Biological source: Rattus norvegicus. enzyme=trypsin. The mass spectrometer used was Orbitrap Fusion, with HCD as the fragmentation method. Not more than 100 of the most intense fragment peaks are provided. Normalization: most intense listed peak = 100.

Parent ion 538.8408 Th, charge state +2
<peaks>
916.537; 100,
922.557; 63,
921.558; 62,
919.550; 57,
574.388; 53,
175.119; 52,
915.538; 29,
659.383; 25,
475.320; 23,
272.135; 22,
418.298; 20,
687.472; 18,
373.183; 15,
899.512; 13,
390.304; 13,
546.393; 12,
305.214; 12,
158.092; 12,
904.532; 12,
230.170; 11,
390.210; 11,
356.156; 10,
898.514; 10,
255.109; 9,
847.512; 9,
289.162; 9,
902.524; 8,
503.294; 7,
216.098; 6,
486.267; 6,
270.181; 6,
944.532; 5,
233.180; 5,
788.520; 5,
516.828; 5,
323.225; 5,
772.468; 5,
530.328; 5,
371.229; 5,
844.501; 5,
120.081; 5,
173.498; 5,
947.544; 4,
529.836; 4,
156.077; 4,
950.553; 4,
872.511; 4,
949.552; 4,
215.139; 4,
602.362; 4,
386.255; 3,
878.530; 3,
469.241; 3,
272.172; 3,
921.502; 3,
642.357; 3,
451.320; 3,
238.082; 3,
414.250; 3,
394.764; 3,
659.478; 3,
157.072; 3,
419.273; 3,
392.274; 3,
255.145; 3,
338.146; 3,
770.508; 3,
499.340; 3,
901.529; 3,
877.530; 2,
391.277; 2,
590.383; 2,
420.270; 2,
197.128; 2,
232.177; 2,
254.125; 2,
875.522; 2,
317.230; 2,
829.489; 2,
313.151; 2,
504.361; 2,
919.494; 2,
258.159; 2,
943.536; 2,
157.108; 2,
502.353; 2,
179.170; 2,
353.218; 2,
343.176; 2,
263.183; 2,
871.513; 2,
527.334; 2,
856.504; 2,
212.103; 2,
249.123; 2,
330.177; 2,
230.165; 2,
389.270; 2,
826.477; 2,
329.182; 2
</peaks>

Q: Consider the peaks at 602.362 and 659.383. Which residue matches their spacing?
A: The match is glycine (G): gap 57.021, residue mass 57.021.

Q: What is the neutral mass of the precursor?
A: Taking the proton mass 1.00728 off the m/z and then multiplying by 2 gives 1075.667 Da.

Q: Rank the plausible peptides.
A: (tmtpro)-IGVITNR [0.99]

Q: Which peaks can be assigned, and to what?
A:
157.108	y1-H2O
158.092	y1-NH3
175.119	y1
270.181	internal GVI
272.135	y2-NH3
289.162	y2
305.214	tag ion
329.182	internal ITN
371.229	internal GVIT
373.183	y3-NH3
390.210	y3
390.304	a1
418.298	b1
475.320	b2
486.267	y4-NH3
503.294	y4
529.836	precursor-H2O++
530.328	precursor-NH3++
546.393	a3
574.388	b3
602.362	y5
642.357	y6-NH3
659.383	y6
659.478	a4
687.472	b4
770.508	b5-H2O
788.520	b5

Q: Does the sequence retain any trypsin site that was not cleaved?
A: Missed cleavages: none.

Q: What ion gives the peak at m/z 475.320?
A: The peak at m/z 475.320 belongs to b2, i.e. the first 2 residues (IG), charge 1+.

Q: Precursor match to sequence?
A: The calculated m/z equals 538.8410; accordingly, the error equals -0.4 ppm.

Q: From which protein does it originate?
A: Small ribosomal subunit protein eS4 (Rps4x, P62703), residues 192 to 198.